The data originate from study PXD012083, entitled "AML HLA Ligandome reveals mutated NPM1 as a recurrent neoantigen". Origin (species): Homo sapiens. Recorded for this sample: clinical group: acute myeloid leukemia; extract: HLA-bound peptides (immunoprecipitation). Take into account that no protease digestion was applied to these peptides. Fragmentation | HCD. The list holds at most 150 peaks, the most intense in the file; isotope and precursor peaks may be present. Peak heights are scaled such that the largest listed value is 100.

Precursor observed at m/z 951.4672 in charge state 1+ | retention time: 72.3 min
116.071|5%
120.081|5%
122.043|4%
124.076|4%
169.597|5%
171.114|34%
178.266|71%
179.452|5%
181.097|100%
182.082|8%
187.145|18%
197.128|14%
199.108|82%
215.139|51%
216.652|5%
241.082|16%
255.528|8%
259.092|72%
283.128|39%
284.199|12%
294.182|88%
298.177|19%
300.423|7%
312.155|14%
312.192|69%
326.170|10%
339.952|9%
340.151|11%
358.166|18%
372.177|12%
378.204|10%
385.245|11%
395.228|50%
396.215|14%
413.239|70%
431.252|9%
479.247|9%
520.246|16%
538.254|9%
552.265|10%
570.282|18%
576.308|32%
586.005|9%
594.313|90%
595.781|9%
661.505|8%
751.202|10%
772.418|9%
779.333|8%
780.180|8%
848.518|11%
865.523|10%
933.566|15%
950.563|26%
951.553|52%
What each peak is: [(182.082, "y1"), (283.128, "y2"), (396.215, "y3"), (594.313, "y5"), (259.092, "b2"), (358.166, "b3"), (378.204, "y3-H2O"), (479.247, "y4-H2O"), (576.308, "y5-H2O"), (538.254, "b5-H2O"), (294.182, "internal PTL-H2O"), (298.177, "internal VPT"), (312.192, "internal PTL"), (326.170, "internal EVP"), (413.239, "internal PTLT")]
Leading candidate: EEVPTLTY, 99%
Modifications: none
Calculated mass: 950.4597 Da
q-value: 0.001
Order not fixed by the main ion series: P4-T5